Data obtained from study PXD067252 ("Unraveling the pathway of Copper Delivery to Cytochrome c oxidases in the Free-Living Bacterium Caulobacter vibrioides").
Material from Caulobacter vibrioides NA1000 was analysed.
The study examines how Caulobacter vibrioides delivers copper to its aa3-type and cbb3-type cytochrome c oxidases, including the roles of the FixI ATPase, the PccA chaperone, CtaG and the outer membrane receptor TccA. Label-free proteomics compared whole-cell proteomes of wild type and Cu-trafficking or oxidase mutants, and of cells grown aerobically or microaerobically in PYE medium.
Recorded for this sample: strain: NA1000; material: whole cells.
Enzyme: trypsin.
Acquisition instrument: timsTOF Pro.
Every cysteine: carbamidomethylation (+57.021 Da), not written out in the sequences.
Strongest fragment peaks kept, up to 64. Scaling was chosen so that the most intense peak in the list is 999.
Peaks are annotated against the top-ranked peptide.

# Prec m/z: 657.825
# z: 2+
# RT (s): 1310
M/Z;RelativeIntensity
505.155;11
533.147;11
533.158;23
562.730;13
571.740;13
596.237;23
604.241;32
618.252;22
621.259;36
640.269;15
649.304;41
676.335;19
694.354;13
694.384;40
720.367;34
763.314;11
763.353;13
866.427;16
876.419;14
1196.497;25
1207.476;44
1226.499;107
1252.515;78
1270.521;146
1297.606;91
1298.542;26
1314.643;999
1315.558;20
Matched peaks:
y6	694.384
y8 +GD	866.427
b5	621.259
b8 +AAL	876.419
b5-NH3	604.241
p-NH3++	649.304
p	1314.643
Call: REYGDAALYTR
Certainty: 0.90
Molecular formula: C57H87N17O19 | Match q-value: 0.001 | Residues whose order the peaks leave open: R1-Y3, G4-D5, A6-L8, Y9-R11